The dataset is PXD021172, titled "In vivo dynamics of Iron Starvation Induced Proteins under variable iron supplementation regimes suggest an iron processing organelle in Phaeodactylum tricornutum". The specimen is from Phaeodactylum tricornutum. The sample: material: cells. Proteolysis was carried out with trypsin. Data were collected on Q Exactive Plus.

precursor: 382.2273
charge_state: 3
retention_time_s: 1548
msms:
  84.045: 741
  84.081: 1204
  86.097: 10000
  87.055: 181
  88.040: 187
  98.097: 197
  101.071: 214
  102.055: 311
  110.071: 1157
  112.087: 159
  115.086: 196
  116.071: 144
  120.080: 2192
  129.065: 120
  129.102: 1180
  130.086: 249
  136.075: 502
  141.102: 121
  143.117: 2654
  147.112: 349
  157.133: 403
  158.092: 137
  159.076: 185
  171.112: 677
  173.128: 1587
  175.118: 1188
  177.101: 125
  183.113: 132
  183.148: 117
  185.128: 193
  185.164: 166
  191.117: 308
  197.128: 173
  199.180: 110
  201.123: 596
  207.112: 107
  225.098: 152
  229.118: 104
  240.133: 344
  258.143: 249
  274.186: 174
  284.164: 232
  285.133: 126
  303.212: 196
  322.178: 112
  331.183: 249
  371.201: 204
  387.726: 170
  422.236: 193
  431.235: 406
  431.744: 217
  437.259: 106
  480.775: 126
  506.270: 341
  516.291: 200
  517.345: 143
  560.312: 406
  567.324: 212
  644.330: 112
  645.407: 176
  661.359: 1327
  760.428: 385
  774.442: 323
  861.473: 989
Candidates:
1. LGISLTEQKR	99%
Modifications: none; Molecular formula: C49H89N15O16; Calculated monoisotopic mass: 1143.6612 Da; Mass error: -1.0 ppm; Bond coverage: 8 of 9; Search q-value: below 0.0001
Peaks accounted for:
84.045 → imm. E-H2O
84.081 → imm. K-NH3
86.097 → imm. L/I
101.071 → imm. Q
102.055 → imm. E
112.087 → imm. R-NH3
143.117 → a2
158.092 → y1-NH3
171.112 → b2
173.128 → internal IS-CO
175.118 → y1
183.113 → internal IS-H2O
201.123 → internal IS
240.133 → internal GIS-H2O
258.143 → internal GIS
303.212 → y2
322.178 → y5-H2O(2+)
331.183 → y5(2+)
387.726 → y6(2+)
422.236 → y7-H2O(2+)
516.291 → y9(2+)
560.312 → y4
644.330 → y5-NH3
661.359 → y5
774.442 → y6
861.473 → y7